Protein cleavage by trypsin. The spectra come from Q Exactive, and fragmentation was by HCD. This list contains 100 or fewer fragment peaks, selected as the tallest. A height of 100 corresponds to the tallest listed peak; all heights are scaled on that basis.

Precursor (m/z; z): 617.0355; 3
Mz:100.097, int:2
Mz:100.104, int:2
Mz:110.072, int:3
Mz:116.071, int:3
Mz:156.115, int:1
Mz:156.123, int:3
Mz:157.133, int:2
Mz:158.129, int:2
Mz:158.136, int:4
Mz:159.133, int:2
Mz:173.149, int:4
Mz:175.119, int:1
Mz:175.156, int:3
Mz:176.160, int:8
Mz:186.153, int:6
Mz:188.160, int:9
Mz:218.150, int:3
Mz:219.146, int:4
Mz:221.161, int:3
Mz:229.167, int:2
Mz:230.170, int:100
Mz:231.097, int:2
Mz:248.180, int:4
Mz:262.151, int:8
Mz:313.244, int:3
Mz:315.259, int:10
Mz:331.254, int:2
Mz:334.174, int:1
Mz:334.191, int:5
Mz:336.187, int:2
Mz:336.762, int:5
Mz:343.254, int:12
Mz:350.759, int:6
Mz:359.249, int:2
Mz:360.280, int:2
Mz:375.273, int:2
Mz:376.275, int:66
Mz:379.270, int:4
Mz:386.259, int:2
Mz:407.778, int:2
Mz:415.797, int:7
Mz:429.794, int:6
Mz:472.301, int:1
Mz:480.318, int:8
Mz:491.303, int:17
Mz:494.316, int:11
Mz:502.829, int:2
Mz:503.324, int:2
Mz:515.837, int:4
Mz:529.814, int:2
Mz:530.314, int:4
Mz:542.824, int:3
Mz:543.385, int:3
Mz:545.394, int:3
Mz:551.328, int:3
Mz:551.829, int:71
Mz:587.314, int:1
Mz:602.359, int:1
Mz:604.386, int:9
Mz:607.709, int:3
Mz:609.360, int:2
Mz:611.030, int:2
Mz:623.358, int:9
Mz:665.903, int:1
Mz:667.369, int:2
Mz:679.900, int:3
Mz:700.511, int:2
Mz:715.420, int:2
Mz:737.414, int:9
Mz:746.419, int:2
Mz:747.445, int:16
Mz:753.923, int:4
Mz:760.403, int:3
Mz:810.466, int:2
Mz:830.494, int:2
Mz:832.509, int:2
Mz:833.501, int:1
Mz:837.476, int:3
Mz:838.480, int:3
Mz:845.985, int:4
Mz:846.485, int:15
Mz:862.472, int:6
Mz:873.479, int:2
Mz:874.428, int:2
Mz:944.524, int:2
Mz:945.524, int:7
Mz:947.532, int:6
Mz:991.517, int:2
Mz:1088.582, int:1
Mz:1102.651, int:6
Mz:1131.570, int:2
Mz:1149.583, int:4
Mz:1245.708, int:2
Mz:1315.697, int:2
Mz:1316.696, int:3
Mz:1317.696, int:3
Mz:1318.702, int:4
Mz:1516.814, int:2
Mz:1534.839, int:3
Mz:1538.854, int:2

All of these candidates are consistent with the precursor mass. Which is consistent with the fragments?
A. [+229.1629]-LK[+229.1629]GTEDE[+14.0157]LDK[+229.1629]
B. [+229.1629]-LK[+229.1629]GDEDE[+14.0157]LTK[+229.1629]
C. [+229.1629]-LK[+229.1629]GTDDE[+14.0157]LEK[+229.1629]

Option A: [+229.1629]-LK[+229.1629]GTEDE[+14.0157]LDK[+229.1629]. b and y ion matches: 20 for A, 8 for B and 10 for C.

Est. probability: 90%
Labelled peaks: 230.170 tag ion | 551.829 b6^2 | 376.275 y1 | 491.303 y2 | 747.445 y4 | 343.254 b1 | 494.316 b5^2 | 315.259 a1 | 623.358 b7^2 | 737.414 b9^2 | 604.386 y3 | 1102.651 b6 | 429.794 b4^2 | 350.759 b2^2 | 862.472 y5 | 379.270 b3^2 | 753.923 y9^2 | 1149.583 y8 | 542.824 b6-H2O^2 | 679.900 b8^2 | 611.030 p-H2O^3 | 700.511 b2 | 359.249 y1-NH3 | 1131.570 y8-H2O | 1245.708 b7 | 991.517 y6 | 231.097 TE internal